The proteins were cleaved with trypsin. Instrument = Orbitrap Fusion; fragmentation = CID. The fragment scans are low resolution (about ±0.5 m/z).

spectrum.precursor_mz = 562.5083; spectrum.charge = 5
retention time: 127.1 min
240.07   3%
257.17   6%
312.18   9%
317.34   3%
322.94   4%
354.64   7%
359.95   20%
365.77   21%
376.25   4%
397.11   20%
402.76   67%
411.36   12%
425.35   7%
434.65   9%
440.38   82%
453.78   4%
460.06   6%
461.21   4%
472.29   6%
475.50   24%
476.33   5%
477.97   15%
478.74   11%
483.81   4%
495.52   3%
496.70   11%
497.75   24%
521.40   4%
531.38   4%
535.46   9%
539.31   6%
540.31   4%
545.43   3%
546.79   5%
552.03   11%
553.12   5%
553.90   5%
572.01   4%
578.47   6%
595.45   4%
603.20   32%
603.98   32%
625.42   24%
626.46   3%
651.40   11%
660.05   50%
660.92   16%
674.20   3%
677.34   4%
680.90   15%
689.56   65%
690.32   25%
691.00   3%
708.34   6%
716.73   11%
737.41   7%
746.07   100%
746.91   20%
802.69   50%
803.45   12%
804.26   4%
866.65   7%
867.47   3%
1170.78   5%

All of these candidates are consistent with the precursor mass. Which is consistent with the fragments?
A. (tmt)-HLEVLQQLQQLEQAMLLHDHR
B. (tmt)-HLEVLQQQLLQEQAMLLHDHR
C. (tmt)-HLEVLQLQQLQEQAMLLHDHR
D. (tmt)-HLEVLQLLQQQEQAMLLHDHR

Candidate B. The b and y ions that match come to 16 for A, 20 for B, 18 for C and 14 for D.

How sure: 99%
Matched peaks: 312.18 = y2; 677.34 = y5; 496.70 = y8++; 625.42 = y10++; 689.56 = y11++; 746.07 = y12++; 497.75 = y12+++; 802.69 = y13++; 535.46 = y13+++; 866.65 = y14++; 708.34 = b4; 475.50 = b6++; 539.31 = b7++; 603.20 = b8++; 660.05 = b9++; 716.73 = b10++; 411.36 = b5++ or y10-H2O+++